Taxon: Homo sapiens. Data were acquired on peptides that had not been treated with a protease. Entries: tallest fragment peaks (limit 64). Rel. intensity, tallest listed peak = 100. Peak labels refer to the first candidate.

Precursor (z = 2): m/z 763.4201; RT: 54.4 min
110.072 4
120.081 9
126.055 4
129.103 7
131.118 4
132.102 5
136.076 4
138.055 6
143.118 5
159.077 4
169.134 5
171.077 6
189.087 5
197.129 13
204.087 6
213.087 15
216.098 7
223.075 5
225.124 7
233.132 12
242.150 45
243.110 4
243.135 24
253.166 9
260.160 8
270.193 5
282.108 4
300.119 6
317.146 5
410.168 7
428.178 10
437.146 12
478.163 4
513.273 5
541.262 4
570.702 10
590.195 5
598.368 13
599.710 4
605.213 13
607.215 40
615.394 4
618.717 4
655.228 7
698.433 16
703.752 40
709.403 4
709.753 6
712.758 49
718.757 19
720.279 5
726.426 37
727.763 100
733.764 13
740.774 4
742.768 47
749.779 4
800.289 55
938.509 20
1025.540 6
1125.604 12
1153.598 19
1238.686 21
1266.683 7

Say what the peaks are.
- 132.102: y1 +L
- 260.160: y2 +Q
- 270.193: b2 +LR
- 598.368: b5 +TLN
- 726.426: b6 +Q
- 938.509: b8 +PD
- 1025.540: b9 +S
- 513.273: b9^2+
- 1153.598: b10 +Q
- 1266.683: b11 +L
- 242.150: y2-H2O
- 243.135: y2-NH3
- 253.166: b2-NH3
- 709.403: b6-NH3
- 698.433: a6
- 1125.604: a10
- 1238.686: a11

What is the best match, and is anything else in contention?
LRTLNQPDSQLQL, probability 99%

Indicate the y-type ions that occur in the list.
y1 and y2.